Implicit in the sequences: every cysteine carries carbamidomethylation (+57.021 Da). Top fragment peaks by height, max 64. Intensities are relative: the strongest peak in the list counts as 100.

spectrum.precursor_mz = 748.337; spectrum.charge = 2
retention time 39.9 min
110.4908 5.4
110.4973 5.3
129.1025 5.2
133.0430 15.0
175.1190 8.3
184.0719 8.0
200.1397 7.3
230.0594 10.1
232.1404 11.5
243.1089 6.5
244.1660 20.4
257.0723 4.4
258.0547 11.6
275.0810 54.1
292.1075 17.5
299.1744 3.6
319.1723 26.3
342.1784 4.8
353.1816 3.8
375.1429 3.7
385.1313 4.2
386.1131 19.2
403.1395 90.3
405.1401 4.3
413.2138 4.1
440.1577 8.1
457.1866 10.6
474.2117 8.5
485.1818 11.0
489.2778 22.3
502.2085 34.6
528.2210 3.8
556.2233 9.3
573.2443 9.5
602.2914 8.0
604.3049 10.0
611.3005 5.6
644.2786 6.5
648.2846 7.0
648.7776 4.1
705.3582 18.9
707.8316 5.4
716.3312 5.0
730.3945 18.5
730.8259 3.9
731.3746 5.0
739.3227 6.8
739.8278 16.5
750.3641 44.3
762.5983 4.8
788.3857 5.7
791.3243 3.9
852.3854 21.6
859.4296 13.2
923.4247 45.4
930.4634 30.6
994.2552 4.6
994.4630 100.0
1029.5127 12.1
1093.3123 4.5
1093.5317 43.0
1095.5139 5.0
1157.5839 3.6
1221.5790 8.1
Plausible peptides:
#1 CNQVAAM[Oxidation]TDGLSGR (prob. 99%)
Modifications: oxidation on M7 | Calculated monoisotopic mass: 1494.6555 Da | From protein: Atad-3 (WBGene00112230, A0A2A6B7N8) | Precursor neutral mass: 1494.659 Da | Residues whose order the peaks leave open: C1-N2, G10-L11
Interpreted peaks: 133.0430 is a1 | 175.1190 is y1 | 232.1404 is y2 | 243.1089 is internal-NQ | 257.0723 is b2-H2O | 258.0547 is b2-NH3 | 275.0810 is b2 | 319.1723 is y3 | 342.1784 is internal-NQV | 353.1816 is y7++ | 375.1429 is a3 | 385.1313 is b3-H2O | 386.1131 is b3-NH3 | 403.1395 is b3 | 413.2138 is internal-NQVA | 474.2117 is a4 | 485.1818 is b4-NH3 | 489.2778 is y5 | 502.2085 is b4 | 556.2233 is b5-NH3 | 573.2443 is b5 | 602.2914 is y12-H2O++ | 604.3049 is y6 | 611.3005 is y12++ | 644.2786 is b6 | 705.3582 is y7 | 716.3312 is precursor-CH4SO++ | 739.3227 is precursor-H2O++ | 739.8278 is precursor-NH3++ | 788.3857 is y8-CH4SO | 791.3243 is b7 | 852.3854 is y8 | 859.4296 is y9-CH4SO | 923.4247 is y9 | 930.4634 is y10-CH4SO | 994.4630 is y10 | 1093.5317 is y11 | 1157.5839 is y12-CH4SO | 1221.5790 is y12

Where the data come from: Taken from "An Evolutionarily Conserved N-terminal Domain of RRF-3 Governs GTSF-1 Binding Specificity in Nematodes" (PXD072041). The study's record names Caenorhabditis briggsae and Pristionchus pacificus. Sample conditions: material: whole animals (gravid adults); genotype: wild type; treatment: IgG control (rabbit IgG); time: adult; extract: immunoprecipitation. Digestion was done with trypsin. The instrument was Q Exactive Plus, and the fragmentation method was HCD.